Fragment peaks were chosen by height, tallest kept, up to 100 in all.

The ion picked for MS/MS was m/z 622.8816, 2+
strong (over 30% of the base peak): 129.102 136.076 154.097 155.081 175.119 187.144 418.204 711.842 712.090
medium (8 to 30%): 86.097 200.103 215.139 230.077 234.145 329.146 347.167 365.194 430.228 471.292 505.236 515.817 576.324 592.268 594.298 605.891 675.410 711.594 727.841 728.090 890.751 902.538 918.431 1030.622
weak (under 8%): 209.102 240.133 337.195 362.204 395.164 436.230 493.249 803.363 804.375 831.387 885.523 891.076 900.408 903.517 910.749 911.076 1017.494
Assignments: y2 = 234.145; y3 = 362.204; y6 = 675.410; y8 = 902.538; y9 = 1030.622; y9(2+) = 515.817; b2 = 215.139; b4 = 471.292; y1-H2O = 129.102; a2 = 187.144; immonium L/I = 86.097
Shortlist:
1. TLKQVVTLQSK, 0.99
Modifications: none | Mass error: -1.1 ppm | Share of listed intensity explained: 26% | Bonds covered: 6 of 10 | Protein match: DNA mismatch repair protein Msh6 (Msh6, P54276) | Species: Mus musculus | Observed mass: 1243.749 Da | Order not shown by the fragments: T1-L2, V6-L8, S10-K11

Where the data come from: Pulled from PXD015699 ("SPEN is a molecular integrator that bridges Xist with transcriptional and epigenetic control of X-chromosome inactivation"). Sample: Mus musculus. The proteins underwent trypsin digestion. Setup: Q Exactive HF-X, HCD.